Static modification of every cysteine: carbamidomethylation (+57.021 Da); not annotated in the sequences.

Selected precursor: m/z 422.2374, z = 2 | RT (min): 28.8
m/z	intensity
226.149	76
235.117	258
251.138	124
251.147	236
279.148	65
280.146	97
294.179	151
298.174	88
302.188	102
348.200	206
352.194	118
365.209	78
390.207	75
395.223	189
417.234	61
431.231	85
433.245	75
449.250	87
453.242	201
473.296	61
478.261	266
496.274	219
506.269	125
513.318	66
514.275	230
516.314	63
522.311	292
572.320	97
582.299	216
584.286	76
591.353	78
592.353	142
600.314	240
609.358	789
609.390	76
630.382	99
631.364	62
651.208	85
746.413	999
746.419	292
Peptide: PHLTTFK
Conf.: high, 98%
PTMs: none | Elemental formula: C40H62N10O10 | Explained intensity: 42% | Source protein: Cytochrome b (CCNA_00506, A0A0H3C607) | Neutral mass: 842.460 Da | Order not fixed by the main ion series: F6-K7
Matched peaks:
235.12	b(2)
294.18	y(2)
348.20	b(3)
352.19	internal HLT
395.22	y(3)
431.23	b(4)-H2O
449.25	b(4)
453.24	internal HLTT
478.26	y(4)-H2O
496.27	y(4)
591.35	y(5)-H2O
609.36	y(5)
746.42	y(6)

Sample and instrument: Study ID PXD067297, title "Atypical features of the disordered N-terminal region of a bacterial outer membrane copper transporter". Sample from Caulobacter vibrioides NA1000. Recorded for this sample: strain: NA1000; medium: PYE. Protease used: trypsin. The instrument used was timsTOF Pro.